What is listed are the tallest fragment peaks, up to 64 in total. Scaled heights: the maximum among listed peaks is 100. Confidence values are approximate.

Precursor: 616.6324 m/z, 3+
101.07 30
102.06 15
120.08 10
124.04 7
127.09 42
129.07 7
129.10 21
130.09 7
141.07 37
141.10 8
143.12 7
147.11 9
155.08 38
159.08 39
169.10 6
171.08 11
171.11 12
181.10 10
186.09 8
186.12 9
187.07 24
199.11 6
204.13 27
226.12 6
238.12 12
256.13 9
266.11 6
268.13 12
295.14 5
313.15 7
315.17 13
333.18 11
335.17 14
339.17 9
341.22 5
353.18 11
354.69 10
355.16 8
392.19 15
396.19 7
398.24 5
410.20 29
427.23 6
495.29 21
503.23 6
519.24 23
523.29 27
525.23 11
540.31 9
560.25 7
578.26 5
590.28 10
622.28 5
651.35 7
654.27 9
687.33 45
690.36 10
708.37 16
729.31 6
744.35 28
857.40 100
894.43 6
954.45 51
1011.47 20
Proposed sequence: GEPGPTGIQGPP(ox)GPAGEEGK (90%)
Mods: oxidation on P12 | Molecular formula: C78H122N22O30 | Theoretical neutral mass: 1846.8697 Da | Mass error: +3.1 ppm | Bonds covered: 11 of 19 | From protein: Collagen type I alpha 1 chain (COL1A1, A0A9L0RB71) | Taxon: Equus caballus | Stretches of unproven order: G1-E2, P3-Q9, G16-E17
Assigned peaks: {"y(1) +K": 147.11, "y(2) +G": 204.13, "y(3) +E": 333.18, "y(5) +GE": 519.24, "y(6) +A": 590.28, "y(7) +P": 687.33, "y(8) +G": 744.35, "y(9) +P(ox)": 857.40, "y(10) +P": 954.45, "y(11) +G": 1011.47, "b(2) +GE": 187.07, "b(10)": 894.43, "y(1)-H2O": 129.10, "y(1)-NH3": 130.09, "y(2)-H2O": 186.12, "y(3)-H2O": 315.17, "b(3)-H2O": 266.11, "b(7)-H2O": 578.26, "a(2)": 159.08, "a(3)": 256.13, "int. PG-CO": 127.09, "int. AG": 129.07, "int. PA-CO": 141.10, "int. GI-CO": 143.12, "int. PG": 155.08, "int. PA": 169.10, "int. P(ox)G": 171.08, "int. GI": 171.11, "int. PT-H2O": 181.10, "int. QG": 186.09, "int. PT": 199.11, "int. GPA": 226.12, "int. GPP(ox)": 268.13, "int. GPTG": 313.15, "int. P(ox)GPA": 339.17, "int. PGPT": 353.18, "int. PAGE": 355.16, "int. QGPP(ox)": 396.19, "int. PGPTG": 410.20, "int. PGPTGI": 523.29, "int. P(ox)GPAGE": 525.23, "immonium Q": 101.07, "immonium E": 102.06}

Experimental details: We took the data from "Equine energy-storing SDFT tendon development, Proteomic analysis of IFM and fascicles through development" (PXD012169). The sample under study is from Equus caballus. Digestion: trypsin. The instrument in this experiment was Q Exactive.